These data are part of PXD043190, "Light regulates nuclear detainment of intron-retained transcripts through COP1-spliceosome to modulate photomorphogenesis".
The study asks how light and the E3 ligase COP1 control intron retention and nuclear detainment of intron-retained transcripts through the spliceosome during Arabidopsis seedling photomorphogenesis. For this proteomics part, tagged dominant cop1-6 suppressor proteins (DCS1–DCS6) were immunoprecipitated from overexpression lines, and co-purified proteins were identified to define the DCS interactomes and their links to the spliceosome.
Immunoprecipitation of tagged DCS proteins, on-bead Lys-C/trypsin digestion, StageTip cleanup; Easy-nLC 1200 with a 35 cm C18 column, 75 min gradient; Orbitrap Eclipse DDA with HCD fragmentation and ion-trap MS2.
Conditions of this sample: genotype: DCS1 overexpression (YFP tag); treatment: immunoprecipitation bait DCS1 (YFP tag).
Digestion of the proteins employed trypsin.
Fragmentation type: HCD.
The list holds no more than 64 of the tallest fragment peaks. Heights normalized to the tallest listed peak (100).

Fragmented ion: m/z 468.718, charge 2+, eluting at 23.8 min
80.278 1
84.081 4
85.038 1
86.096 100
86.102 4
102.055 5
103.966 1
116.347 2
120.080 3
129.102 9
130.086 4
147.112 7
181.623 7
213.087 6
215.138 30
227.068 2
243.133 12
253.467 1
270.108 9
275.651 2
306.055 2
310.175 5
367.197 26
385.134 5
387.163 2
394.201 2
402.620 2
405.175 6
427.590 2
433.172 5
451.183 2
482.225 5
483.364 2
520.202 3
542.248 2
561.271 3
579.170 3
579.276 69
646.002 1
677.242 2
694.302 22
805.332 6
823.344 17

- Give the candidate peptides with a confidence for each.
  IEDPDGYK
Confidence: 99%
Alternatives: -

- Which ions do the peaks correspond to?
  imm(L/I) at 86.096, y5 at 579.276, a2 at 215.138, y3 at 367.197, y6 at 694.302, y7 at 823.344, b2 at 243.133, internal PDG at 270.108, y1-H2O at 129.102, y1 at 147.112, y7-H2O at 805.332, internal DP at 213.087, internal PDGY at 433.172, internal DPDG at 385.134, y2 at 310.175, y4 at 482.225, imm(E) at 102.055, y1-NH3 at 130.086, imm(K-NH3) at 84.081

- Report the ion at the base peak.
  m/z 86.096 is labelled imm(L/I), which refers to the immonium ion of leucine or isoleucine.

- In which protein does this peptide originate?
  Probable lactoylglutathione lyase, chloroplastic (At1g67280, Q8W593), residues 199 to 206; the same sequence is also encoded elsewhere (other genes: 2).

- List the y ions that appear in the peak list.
  y1, y2, y3, y4, y5, y6 and y7.

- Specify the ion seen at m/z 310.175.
  At m/z 310.175: y2, corresponding to the last 2 residues (YK), charge 1+.